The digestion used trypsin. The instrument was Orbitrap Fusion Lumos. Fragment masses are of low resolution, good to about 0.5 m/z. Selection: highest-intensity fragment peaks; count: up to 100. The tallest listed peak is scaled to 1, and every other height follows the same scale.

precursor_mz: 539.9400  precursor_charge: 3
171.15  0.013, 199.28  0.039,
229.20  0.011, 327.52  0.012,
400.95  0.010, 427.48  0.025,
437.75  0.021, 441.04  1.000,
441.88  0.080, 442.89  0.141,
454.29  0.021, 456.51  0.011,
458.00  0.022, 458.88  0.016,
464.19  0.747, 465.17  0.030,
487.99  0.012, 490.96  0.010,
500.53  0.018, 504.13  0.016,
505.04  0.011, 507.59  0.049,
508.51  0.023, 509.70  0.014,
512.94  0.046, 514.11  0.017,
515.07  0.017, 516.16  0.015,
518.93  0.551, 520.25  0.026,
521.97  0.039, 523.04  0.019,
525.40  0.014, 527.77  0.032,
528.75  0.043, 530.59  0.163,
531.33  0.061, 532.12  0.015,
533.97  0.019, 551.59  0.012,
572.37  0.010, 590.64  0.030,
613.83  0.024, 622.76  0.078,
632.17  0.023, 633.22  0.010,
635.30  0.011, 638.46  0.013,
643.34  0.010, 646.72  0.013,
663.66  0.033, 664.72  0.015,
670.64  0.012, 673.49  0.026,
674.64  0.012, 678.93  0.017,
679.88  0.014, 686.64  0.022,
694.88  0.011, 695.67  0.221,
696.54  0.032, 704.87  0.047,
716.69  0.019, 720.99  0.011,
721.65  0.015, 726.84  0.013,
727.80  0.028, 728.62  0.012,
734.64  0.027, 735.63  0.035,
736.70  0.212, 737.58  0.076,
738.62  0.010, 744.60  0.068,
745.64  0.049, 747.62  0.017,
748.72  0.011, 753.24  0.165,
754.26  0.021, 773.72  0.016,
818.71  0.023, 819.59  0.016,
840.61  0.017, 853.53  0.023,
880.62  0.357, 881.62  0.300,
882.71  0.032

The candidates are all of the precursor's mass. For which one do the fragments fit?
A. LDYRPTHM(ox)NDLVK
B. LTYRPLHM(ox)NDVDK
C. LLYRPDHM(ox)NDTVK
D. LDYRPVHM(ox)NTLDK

D, i.e. LDYRPVHM(ox)NTLDK. b and y ions that find a matching peak: 10 for A, 11 for B, 7 for C and 14 for D.

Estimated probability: 0.99
What each peak is:
441.04: b7++
464.19: y11+++
530.59: b4-H2O
590.64: y5
695.67: y11++
736.70: b12++
744.60: b6
753.24: y12++